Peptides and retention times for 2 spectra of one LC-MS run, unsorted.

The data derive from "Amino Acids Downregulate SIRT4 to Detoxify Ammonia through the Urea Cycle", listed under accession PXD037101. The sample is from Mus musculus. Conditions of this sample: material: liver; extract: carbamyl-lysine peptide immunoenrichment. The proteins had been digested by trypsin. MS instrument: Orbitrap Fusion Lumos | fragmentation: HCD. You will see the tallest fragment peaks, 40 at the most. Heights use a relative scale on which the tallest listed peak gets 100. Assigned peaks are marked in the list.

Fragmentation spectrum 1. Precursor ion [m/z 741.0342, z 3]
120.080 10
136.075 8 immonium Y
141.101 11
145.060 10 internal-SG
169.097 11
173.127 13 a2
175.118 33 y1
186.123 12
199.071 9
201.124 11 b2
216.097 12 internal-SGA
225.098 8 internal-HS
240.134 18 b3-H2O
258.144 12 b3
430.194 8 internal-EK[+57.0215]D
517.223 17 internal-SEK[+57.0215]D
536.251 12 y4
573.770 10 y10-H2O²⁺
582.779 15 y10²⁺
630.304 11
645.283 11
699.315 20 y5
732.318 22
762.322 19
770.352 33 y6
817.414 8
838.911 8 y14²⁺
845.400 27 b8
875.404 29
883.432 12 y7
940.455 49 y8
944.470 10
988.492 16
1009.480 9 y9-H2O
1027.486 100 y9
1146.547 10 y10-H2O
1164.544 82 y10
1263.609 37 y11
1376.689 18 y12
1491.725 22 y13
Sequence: ISGASEK[+57.0215]DIVHSGLAYTMER, probability 0.85
Retention time: 35.4 min

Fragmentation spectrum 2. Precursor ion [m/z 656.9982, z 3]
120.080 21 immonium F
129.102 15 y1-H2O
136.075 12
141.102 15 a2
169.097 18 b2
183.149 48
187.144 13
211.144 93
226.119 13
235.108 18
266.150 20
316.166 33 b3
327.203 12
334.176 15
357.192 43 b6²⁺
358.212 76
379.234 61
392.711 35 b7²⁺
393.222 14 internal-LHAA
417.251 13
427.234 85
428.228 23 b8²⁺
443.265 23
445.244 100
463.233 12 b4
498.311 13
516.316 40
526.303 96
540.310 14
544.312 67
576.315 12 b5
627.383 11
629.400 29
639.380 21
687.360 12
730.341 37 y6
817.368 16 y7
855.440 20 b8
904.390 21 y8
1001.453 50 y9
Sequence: PAFFLHAALPSSPQDQDK, probability 0.99
Retention time: 40.7 min